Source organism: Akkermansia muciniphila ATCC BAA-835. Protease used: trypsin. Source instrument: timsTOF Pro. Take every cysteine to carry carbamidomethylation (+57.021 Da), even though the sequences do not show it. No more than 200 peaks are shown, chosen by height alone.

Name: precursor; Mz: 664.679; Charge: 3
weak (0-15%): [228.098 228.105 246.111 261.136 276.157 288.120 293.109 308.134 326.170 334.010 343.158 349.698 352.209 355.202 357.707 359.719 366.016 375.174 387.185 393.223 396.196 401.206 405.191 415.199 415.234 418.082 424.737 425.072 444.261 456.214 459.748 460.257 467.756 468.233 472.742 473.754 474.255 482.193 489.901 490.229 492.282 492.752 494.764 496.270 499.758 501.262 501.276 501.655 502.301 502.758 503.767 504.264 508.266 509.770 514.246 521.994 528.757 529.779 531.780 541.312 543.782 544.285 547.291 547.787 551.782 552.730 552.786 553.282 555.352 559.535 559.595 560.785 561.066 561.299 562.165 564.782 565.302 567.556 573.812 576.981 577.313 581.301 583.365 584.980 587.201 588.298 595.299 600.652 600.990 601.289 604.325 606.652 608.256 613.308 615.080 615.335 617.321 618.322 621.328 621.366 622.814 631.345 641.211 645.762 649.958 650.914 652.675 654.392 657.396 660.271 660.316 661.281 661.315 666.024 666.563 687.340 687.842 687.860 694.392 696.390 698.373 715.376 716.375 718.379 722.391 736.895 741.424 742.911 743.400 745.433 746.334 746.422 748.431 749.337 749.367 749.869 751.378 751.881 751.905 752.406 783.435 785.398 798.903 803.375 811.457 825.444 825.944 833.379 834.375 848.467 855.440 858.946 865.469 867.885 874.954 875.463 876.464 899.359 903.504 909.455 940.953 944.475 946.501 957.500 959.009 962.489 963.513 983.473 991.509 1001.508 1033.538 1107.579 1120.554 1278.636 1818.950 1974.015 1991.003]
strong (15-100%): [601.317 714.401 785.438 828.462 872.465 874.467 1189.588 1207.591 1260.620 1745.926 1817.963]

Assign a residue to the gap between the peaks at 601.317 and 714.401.
Observed difference: 113.084. Matching residue: leucine or isoleucine (L/I). Residue mass: 113.084.

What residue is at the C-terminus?
K, that is, lysine.

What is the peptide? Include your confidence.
{"SSAPFKPLYESALPVEEK": "confident"}

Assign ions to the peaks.
601.317 → y5
872.465 → y8
714.401 → y6
1817.963 → y16
1260.620 → b12-H2O
1189.588 → b11-H2O
785.438 → y7
828.462 → b8
1207.591 → b11
560.785 → b10++
1278.636 → b12
1001.508 → y9
595.299 → b11-H2O++
746.422 → internal PFKPLY
1120.554 → b10
276.157 → y2
387.185 → y3-H2O
357.707 → y6++
490.229 → b5
228.098 → b3-H2O
501.262 → y9++
502.301 → internal KPLY
991.509 → b9
405.191 → y3
496.270 → b9++
343.158 → b4
687.860 → y12++
825.444 → y14++
326.170 → internal PVE
444.261 → internal APFK
751.905 → y13++
393.223 → y7++
752.406 → y13++ iso1
865.469 → y15-NH3++
743.400 → y13-NH3++
246.111 → b3
492.752 → y9-NH3++
687.842 → b13-NH3++
715.376 → b7
825.944 → y14++ iso1
858.946 → b16++
696.390 → y6-H2O
288.120 → internal ESA
855.440 → y8-NH3
742.911 → y13-H2O++
661.315 → internal PLYESA
716.375 → b7 iso1
944.475 → y17-NH3++
551.782 → b10-H2O++
601.289 → b6-NH3

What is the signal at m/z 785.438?
The ion observed at m/z 785.438 is y7. It represents the last 7 residues (ALPVEEK), charge 1+.

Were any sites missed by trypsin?
None.

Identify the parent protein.
Formate--tetrahydrofolate ligase (fhs, B2UN63), residues 432 to 449.